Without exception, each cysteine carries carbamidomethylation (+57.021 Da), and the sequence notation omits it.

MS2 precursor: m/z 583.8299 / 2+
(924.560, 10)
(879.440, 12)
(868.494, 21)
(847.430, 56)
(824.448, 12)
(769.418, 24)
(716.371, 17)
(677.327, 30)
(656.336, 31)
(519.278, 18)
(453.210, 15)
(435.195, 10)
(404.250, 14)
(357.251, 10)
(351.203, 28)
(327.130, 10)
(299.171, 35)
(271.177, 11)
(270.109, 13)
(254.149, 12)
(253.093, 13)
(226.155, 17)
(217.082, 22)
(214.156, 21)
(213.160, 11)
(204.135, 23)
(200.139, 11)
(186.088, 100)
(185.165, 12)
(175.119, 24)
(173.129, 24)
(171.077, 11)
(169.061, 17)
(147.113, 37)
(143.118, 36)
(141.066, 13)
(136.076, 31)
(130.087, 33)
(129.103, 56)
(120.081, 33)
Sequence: ANIVIHDSIGK (near certain)
Mods: none
Formula: C51H87N15O16
Monoisotopic mass: 1165.6455 Da
Observed mass: 1165.645 Da
Residues the ladder does not order: A1-N2, S8-I9
Marked peaks:
129.10,y1-H2O
130.09,y1-NH3
147.11,y1
169.06,b2-NH3
186.09,b2
204.14,y2
271.18,a3
299.17,b3
404.25,y4
453.21,IHDS internal
519.28,y5
656.34,y6
769.42,y7
868.49,y8

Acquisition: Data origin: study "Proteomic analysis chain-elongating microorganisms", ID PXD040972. Sample conditions: organism: Clostridium kluyveri-dominated enrichment culture; material: cell pellet; medium: mineral medium. The proteins underwent trypsin digestion. MS instrument: Q Exactive | fragmentation: HCD.